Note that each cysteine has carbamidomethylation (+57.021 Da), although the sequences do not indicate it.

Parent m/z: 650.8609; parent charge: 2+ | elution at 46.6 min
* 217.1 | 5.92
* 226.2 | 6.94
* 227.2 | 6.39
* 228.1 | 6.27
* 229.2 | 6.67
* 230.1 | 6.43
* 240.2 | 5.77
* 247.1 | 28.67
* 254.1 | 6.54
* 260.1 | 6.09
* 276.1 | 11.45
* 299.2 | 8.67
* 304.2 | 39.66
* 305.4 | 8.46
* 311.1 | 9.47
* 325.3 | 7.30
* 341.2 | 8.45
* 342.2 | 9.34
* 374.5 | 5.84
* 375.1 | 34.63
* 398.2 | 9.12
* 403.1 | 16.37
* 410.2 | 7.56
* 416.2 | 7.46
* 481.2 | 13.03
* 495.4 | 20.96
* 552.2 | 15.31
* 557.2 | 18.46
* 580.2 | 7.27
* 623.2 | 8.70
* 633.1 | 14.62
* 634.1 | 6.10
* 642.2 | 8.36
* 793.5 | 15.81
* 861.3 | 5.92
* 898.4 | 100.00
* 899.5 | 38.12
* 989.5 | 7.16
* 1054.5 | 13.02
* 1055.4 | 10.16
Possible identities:
#1 VM(ox)GVPMIPLATR 0.90
Mods: oxidation on M2; Molecular formula: C57H101N15O15S2; Theoretical neutral mass: 1299.7043 Da; Mass error: +2.3 ppm; Protein match: Carbamoyl phosphate synthase arginine-specific large chain (carB, P18185); Location: 849-860; Protein's organism: Bacillus subtilis; Order taken from the database: V1-M2, P5-I7, P8-A10, T11-R12
Peak identities: b2 247.1, y2 276.1, b3 304.2, a4 375.1, b4 403.1, y5 557.2, y8 898.4, y8 13C 899.5, y10 1054.5, y10 13C 1055.4

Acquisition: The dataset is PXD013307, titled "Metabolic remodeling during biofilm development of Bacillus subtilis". The material is from Bacillus subtilis subsp. subtilis NCIB 3610 = ATCC 6051 = DSM 10. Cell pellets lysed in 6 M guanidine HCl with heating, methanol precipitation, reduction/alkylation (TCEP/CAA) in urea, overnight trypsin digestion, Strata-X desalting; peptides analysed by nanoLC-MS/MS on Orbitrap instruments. The sample: strain: NCIB 3610; material: pellicle biofilm cells; time: 28 h. Proteins were cut into peptides with trypsin. Fragmentation method: HCD. Fragment m/z values are accurate only to about 0.5.